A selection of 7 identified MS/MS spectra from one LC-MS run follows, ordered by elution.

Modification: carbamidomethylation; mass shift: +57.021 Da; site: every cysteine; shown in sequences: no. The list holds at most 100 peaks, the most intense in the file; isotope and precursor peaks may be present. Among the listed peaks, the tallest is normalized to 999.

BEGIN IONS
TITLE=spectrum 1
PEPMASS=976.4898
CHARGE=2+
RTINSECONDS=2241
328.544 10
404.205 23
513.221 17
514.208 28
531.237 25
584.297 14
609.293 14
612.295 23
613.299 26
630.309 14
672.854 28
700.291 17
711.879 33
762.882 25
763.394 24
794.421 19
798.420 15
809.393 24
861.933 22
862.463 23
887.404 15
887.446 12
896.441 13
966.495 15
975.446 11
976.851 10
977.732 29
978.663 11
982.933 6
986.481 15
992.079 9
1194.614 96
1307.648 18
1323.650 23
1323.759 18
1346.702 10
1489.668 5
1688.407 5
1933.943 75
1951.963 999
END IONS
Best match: NDTVTVQEVATGKTETMK [high, 90%]
Annotated peaks: b5-H2O = 513.22 | b5-NH3 = 514.21 | b5 = 531.24 | y5 = 609.29 | b6-H2O = 612.30 | b6 = 630.31 | y7 = 794.42 | b8 = 887.40 | y9 = 966.50 | b9 = 986.48 | y11 = 1194.61 | parent = 1951.96

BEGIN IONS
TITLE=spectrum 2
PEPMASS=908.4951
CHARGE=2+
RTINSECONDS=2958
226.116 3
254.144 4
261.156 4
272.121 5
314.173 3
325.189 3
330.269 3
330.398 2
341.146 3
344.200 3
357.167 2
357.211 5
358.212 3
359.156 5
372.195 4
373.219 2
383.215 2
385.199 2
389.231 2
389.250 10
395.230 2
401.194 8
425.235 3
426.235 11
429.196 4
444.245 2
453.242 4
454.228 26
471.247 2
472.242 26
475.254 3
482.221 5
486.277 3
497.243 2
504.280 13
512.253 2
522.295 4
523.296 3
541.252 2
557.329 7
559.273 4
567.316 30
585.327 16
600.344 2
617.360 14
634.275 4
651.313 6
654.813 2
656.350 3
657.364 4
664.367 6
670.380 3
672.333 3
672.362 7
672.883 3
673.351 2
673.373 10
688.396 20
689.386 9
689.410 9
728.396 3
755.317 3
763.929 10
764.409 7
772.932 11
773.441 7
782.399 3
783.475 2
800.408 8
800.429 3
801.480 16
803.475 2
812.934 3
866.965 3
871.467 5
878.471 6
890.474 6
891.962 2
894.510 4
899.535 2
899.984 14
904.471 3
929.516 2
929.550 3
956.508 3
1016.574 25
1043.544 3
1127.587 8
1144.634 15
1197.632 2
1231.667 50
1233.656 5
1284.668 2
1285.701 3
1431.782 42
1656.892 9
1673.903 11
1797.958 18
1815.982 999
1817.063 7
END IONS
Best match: AAEISISQSQLALDKNK [very high, 99%]
Annotated peaks: y2 = 261.16 | b3 = 272.12 | internal-AEI = 314.17 | internal-LDK = 357.21 | y3 = 389.25 | a5 = 444.25 | b5-H2O = 454.23 | b5 = 472.24 | y4 = 504.28 | a6 = 557.33 | b6-H2O = 567.32 | b6 = 585.33 | y5-NH3 = 600.34 | y5 = 617.36 | y12-NH3++ = 664.37 | y6-H2O = 670.38 | b7 = 672.36 | y12++ = 672.88 | y6 = 688.40 | y14-H2O++ = 763.93 | y14-NH3++ = 764.41 | y14++ = 772.93 | b8-H2O = 782.40 | y7-H2O = 783.48 | b8 = 800.41 | y7 = 801.48 | parent-NH3++ = 899.98 | y8 = 929.55 | y9 = 1016.57 | y10-NH3 = 1127.59 | y10 = 1144.63 | y11 = 1231.67 | y13 = 1431.78 | y15-NH3 = 1656.89 | y15 = 1673.90 | parent = 1815.98

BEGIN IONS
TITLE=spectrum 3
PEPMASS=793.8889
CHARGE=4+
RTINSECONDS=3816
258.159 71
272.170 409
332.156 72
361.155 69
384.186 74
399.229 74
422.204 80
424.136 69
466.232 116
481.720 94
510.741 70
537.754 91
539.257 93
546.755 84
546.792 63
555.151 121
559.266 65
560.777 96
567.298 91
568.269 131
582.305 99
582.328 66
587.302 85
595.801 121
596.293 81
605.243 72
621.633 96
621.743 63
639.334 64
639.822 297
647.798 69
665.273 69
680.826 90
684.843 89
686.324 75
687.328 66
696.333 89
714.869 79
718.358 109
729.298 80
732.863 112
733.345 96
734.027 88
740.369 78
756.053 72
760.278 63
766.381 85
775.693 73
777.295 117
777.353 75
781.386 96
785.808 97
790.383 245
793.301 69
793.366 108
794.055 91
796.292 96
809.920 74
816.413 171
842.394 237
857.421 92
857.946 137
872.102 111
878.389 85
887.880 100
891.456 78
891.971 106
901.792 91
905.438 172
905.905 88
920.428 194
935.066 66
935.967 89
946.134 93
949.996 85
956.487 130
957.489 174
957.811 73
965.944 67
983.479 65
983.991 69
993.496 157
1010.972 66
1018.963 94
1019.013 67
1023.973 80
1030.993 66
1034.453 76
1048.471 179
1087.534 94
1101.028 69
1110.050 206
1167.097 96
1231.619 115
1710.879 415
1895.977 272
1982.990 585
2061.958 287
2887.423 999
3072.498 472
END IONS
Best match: VWDANKELYASNALQTTHNLSAQGNLGEK [high, 90%]
Annotated peaks: a2 = 258.16 | b7++ = 422.20 | b10++ = 595.80 | y13++ = 684.84 | b12++ = 696.33 | y15-H2O++ = 790.38 | y8 = 816.41 | y17++ = 891.46 | b8 = 956.49 | y19-NH3++ = 983.48 | y20-NH3++ = 1019.01 | y16 = 1710.88 | y18 = 1895.98 | y19 = 1982.99 | y27 = 2887.42

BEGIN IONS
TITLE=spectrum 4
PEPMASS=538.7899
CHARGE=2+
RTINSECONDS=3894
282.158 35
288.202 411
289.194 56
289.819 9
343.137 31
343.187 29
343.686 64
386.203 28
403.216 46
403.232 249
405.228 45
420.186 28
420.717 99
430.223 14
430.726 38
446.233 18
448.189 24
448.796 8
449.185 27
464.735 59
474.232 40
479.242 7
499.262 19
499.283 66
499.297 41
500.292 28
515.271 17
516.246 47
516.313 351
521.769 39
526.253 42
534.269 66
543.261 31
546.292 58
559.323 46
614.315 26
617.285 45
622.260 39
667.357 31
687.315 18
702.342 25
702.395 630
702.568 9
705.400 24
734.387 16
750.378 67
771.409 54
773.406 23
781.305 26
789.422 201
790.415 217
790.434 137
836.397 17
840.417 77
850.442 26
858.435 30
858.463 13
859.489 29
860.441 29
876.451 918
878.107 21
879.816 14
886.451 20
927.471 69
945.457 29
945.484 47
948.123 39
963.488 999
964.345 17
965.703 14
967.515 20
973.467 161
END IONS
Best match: TVSGFLPAER [high, 85%]; or another sequence or form [very low, 15%]
Annotated peaks: y8-NH3++ = 430.22 | b5-H2O = 474.23 | b7 = 702.40 | y7-H2O = 771.41 | b8 = 773.41 | y7 = 789.42 | y8-H2O = 858.44 | y8 = 876.45

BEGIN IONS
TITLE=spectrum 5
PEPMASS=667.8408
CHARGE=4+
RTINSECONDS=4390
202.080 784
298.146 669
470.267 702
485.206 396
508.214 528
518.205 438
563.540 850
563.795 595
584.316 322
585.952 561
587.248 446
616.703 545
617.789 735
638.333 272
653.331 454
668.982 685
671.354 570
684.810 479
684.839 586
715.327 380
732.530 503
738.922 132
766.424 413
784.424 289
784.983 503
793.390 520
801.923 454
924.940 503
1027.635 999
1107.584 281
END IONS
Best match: EKFTNATHNLDGTLNDLLSNVSHK [high, 90%]
Annotated peaks: y4 = 470.27 | y10++ = 563.80 | y5 = 584.32 | y6-H2O = 653.33 | y6 = 671.35 | b13++ = 715.33 | y7-H2O = 766.42 | y7 = 784.42

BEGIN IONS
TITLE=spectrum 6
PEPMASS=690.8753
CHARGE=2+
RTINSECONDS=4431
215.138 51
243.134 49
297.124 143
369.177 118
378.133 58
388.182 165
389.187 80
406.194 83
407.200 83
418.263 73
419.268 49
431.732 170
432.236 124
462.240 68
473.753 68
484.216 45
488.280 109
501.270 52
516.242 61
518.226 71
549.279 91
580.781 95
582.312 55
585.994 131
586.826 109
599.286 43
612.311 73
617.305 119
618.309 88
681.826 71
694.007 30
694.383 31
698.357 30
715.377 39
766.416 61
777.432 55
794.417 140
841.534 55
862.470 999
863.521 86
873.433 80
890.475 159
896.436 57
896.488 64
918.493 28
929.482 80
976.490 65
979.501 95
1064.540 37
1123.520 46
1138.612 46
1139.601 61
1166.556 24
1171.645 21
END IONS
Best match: EIYLPAFEATVK [high, 90%]
Annotated peaks: a2 = 215.14 | b2 = 243.13 | b3-H2O = 388.18 | b3-H2O isotope = 389.19 | b3 = 406.19 | y4 = 418.26 | y8++ = 431.73 | y8++ isotope = 432.24 | y9++ = 488.28 | b4-H2O = 501.27 | internal-PAFEA = 516.24 | y6 = 694.38 | y8 = 862.47 | y10 = 1138.61

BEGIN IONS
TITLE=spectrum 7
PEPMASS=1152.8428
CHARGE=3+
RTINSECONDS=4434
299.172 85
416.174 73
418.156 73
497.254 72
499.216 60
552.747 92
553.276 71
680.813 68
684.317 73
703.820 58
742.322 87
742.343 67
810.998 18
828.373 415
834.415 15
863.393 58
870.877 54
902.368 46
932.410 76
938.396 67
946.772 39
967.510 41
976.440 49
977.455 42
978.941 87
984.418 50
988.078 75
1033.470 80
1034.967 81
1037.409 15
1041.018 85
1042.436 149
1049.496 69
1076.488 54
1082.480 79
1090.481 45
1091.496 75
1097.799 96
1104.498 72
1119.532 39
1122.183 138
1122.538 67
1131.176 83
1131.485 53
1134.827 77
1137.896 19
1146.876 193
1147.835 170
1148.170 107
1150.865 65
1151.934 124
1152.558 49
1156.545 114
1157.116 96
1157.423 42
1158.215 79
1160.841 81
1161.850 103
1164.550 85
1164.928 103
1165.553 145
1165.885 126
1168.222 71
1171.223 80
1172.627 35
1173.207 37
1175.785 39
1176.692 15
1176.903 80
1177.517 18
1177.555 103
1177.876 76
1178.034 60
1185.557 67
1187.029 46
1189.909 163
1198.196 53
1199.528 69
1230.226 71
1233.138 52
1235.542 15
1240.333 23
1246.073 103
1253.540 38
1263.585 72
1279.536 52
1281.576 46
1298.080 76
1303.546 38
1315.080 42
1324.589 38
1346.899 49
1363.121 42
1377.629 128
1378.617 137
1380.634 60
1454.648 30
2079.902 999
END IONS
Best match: TQADFEGINQSSVPYNSNLADETFSGMGTYGR [high, 90%]
Annotated peaks: internal-NLA = 299.17 | b4 = 416.17 | y5 = 553.28 | y6 = 684.32 | y8 = 828.37 | b9 = 976.44 | y10 = 1076.49 | b10 = 1104.50 | y24++ = 1298.08 | y12-NH3 = 1303.55 | b13 = 1377.63 | y19 = 2079.90

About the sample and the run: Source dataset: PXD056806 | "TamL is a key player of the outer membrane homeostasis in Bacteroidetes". The sample was prepared from Flavobacterium johnsoniae. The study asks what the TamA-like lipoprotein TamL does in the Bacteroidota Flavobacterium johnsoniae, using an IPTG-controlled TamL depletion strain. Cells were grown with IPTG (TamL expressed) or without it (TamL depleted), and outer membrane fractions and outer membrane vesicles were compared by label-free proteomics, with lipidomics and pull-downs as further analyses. Conditions of this sample: medium: CYE medium. Peptides were produced with trypsin as the protease. Instrument | timsTOF Pro.